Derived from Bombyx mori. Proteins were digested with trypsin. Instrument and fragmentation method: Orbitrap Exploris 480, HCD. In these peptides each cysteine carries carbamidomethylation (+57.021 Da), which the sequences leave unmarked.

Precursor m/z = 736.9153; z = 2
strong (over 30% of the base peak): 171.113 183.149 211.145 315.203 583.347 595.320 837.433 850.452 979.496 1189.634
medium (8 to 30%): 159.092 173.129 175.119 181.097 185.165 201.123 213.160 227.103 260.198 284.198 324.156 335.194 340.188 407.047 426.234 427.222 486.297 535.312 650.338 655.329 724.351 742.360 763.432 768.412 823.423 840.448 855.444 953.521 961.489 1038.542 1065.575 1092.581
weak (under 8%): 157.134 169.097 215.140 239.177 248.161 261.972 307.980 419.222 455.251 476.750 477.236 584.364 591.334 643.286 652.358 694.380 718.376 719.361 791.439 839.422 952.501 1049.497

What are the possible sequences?
1. AVIPIESLDSISTK - secure

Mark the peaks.
1189.634 (y11) | 979.496 (y9) | 171.113 (b2) | 595.320 (y11^2) | 850.452 (y8) | 1092.581 (y10) | 655.329 (internal PIESLD) | 340.188 (internal PIE) | 335.194 (y3) | 650.338 (y6) | 535.312 (y5) | 961.489 (y9-18) | 284.198 (b3) | 427.222 (internal PIES) | 248.161 (y2)

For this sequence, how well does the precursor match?
The error is +1.8 ppm relative to the theoretical m/z of 736.9140.